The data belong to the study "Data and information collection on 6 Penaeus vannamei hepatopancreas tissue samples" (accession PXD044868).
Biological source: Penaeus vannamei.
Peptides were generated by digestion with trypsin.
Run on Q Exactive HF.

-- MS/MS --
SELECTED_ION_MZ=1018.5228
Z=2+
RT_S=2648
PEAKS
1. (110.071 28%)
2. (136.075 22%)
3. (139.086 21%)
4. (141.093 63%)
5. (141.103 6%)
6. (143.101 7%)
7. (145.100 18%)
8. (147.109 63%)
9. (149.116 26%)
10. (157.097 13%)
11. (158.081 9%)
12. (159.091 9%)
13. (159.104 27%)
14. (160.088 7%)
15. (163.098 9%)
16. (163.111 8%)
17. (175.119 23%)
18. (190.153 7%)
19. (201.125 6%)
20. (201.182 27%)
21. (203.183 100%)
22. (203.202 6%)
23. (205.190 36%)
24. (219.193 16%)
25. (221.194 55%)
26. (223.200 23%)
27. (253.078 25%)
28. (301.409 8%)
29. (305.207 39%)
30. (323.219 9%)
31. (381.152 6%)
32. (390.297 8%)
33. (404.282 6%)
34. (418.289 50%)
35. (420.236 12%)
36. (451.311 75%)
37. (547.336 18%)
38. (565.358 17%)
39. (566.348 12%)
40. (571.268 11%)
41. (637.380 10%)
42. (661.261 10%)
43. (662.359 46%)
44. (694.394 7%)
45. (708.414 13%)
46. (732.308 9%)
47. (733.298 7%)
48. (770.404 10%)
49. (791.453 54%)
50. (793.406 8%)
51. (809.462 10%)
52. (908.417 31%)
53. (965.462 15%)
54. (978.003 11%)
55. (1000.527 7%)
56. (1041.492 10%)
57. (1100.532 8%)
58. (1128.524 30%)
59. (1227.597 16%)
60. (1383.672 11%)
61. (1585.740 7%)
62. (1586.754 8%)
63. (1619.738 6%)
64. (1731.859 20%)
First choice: [iTRAQ8plex]-LEDMDGYVTAADK[iTRAQ8plex] (0.99)
Modified residues: an iTRAQ 8-plex tag on the N-terminus and an iTRAQ 8-plex tag on K13
Elemental formula: C74[13C]14H142N20[15N]2O30S
Matched intensity: 33%
Bond coverage: 12 of 12
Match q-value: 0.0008
Species: Penaeus vannamei
Order taken from the database: none
Fragment matches:
y1: 451.311
y2: 566.348
y3: 637.380
y4: 708.414
y5: 809.462
b1: 418.289
b2: 547.336
b3: 662.359
b4: 793.406
b5: 908.417
b6: 965.462
b7: 1128.524
b8: 1227.597
b12: 1585.740
y5-H2O: 791.453
a1: 390.297
Imm-Y: 136.075
b12+i: 1586.754